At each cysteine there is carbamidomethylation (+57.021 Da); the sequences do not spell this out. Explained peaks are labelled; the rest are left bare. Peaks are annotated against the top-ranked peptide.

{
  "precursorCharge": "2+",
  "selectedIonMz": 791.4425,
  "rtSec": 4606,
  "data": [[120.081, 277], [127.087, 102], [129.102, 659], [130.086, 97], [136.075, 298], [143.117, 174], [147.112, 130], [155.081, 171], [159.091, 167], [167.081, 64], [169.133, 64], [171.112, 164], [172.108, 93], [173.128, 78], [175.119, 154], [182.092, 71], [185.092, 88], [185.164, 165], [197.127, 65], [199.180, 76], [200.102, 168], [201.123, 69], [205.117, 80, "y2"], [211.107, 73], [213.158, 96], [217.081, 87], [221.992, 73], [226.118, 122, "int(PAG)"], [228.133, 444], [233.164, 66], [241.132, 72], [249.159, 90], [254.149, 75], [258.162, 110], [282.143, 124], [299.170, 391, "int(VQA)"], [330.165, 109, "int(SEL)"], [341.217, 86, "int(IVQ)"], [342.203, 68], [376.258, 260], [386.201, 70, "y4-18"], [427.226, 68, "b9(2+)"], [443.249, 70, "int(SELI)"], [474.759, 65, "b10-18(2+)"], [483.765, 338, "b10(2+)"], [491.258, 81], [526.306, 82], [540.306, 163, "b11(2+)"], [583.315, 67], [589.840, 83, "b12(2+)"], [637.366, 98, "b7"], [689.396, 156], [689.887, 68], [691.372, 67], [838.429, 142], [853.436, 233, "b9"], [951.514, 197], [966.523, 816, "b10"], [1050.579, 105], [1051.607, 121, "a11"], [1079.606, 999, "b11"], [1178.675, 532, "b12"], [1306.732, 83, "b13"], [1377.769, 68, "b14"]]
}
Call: KPAGPSVSELIVQAVS [0.90]
Modified residues: none
Formula: C70H120N18O23
Precursor error: -4.4 ppm
Backbone bonds with an ion: 7 of 15
Species: Mus musculus
Observed mass: 1580.870 Da

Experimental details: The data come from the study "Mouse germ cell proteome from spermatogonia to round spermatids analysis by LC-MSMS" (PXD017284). Source species: Mus musculus. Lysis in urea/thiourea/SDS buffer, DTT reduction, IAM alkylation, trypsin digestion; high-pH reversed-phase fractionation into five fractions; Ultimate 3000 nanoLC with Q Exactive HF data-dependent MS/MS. Sample details: material: male germ cells; fraction: fraction 5. Proteins were proteolysed with trypsin. The fragmentation method was HCD, and the measurements were made on Q Exactive HF.